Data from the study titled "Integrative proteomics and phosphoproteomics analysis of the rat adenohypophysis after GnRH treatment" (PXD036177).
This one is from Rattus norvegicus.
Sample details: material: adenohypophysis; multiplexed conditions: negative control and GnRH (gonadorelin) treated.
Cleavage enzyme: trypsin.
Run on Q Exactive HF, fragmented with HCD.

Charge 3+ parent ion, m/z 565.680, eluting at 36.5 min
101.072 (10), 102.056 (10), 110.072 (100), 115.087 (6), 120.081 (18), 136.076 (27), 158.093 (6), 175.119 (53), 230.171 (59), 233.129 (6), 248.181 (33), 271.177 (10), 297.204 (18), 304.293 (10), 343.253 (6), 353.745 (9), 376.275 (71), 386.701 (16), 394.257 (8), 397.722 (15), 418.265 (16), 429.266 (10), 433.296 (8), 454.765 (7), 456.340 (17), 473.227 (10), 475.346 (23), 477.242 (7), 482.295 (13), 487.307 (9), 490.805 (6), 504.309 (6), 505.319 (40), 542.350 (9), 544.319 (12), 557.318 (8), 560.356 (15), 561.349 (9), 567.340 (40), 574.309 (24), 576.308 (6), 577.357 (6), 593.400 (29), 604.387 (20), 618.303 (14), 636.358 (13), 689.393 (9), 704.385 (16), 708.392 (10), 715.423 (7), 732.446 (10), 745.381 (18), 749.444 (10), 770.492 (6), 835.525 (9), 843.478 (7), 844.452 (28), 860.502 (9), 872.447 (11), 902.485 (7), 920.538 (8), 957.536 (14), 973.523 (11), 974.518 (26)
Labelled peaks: 376.275 y1, 505.319 y2, 604.387 y3, 732.446 y4, 860.502 y5, 343.253 b1, 456.340 b2, 593.400 b3, 297.204 b3(2+), 353.745 b4(2+), 835.525 b5, 418.265 b5(2+), 482.295 b6(2+), 487.307 y2-H2O, 715.423 y4-NH3, 843.478 y5-NH3, 101.072 immonium Q, 102.056 immonium E, 110.072 immonium H, 230.171 whole tag
Interpretation: (tmt)-ILHLEQQVEK(tmt)
Estimated confidence: firm
Theoretical neutral mass: 1694.0133 Da; Matched intensity: 43%; Bonds covered: 9 of 9; Protein: THAP domain-containing protein 1 (Thap1, Q5U208); Location: 146-155; Residues the ladder does not order: none